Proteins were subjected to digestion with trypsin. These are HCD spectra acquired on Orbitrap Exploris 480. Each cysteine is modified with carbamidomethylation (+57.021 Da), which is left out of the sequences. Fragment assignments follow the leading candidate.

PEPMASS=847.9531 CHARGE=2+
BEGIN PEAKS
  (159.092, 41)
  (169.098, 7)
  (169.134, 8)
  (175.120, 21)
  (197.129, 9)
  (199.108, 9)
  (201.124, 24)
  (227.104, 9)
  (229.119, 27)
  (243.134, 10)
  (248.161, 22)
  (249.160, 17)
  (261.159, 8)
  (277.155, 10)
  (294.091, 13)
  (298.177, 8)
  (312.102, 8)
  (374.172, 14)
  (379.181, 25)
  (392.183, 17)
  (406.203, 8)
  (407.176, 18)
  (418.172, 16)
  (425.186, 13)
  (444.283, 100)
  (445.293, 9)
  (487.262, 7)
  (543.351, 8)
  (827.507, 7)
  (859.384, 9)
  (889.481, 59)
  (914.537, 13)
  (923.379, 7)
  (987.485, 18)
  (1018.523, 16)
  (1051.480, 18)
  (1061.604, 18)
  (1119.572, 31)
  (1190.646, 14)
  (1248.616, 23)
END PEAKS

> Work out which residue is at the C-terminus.
Lysine (K).

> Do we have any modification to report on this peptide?
Negative.

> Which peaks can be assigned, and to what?
y2 +TK 248.161
y4 +PV 444.283
y5 +V 543.351
y8 +GNL 827.507
y9 +S 914.537
y10 +F 1061.604
y11 +E 1190.646
b2 +EV 229.119
b3 +Y 392.183
b3-H2O 374.172
b4-H2O 487.262
a2 201.124
internal PVT 298.177

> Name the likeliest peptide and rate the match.
EVYLEFSGNLVPVTK 99%

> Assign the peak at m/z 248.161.
The peak at m/z 248.161 belongs to y2, i.e. the last 2 residues (TK), charge 1+.

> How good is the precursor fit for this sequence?
The error is -0.6 ppm, given a calculated m/z of 847.9536.

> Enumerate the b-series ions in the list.
b2 and b3.